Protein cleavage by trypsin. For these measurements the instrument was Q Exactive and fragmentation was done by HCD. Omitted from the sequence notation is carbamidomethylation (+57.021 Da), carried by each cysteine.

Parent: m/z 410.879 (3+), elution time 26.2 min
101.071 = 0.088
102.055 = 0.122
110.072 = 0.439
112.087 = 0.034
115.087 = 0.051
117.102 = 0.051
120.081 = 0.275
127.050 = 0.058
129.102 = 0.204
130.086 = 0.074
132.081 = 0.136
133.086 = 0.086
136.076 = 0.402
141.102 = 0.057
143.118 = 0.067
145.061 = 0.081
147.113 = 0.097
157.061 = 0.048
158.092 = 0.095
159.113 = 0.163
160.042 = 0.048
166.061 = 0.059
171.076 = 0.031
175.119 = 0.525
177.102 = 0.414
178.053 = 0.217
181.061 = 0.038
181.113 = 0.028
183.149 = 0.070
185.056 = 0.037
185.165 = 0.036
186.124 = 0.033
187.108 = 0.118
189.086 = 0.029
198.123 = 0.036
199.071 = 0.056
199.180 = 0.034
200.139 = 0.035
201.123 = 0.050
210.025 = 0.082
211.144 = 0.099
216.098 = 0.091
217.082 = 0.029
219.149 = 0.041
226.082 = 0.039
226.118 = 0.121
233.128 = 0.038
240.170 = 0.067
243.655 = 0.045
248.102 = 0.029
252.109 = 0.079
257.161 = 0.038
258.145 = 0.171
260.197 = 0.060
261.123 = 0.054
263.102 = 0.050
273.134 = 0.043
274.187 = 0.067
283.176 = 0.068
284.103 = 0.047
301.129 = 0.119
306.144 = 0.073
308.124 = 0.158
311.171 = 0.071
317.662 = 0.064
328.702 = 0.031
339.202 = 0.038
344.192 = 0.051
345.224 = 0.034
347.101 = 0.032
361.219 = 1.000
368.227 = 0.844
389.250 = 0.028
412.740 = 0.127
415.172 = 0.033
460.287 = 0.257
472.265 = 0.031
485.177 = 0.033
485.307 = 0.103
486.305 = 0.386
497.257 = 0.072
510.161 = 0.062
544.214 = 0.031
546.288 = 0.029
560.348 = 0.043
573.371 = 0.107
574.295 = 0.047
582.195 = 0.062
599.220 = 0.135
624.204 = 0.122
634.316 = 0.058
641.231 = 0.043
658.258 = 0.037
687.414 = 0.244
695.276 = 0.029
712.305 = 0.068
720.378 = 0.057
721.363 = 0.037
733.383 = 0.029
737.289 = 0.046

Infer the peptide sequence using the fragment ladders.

Neutral precursor mass: 1229.615 Da, from m/z 410.879 at charge 3+.

Reading from the C-terminal end, the y series starts at water plus a proton (19.018):
y1 175.119: +156.101 = R
y2 274.187: +99.068 = V
y3 361.219: +87.032 = S
y4 460.287: +99.068 = V
y5 573.371: +113.084 = L/I
y6 687.414: +114.043 = N
How far from the last y ion to MH+? 543.21 = a gap, not read here

From the N-terminus, the b series, with one proton (1.007) as its origin:
b 544.214: +543.207 = a gap, not read here
b 658.258: +114.044 = N

Together the steps give <gap 543.207>NLVSVR, with each open stretch written as its mass. Each L may be isoleucine.

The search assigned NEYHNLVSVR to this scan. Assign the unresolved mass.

The gap of 543.207 is NEYH, calculated 543.208.
Peptide mass: 1229.615 Da (calculated).

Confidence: very high
Peaks accounted for:
361.219: y3
175.119: y1
110.072: imm. H
136.076: imm. Y
460.287: y4
687.414: y6
412.740: y7++
102.055: imm. E
573.371: y5
158.092: y1-NH3
216.098: a2
274.187: y2
344.192: y3-NH3
641.231: b5-NH3
226.082: b2-H2O
257.161: y2-NH3
658.258: b5
112.087: imm. R-NH3
415.172: int(YHN)
544.214: b4
181.113: y3++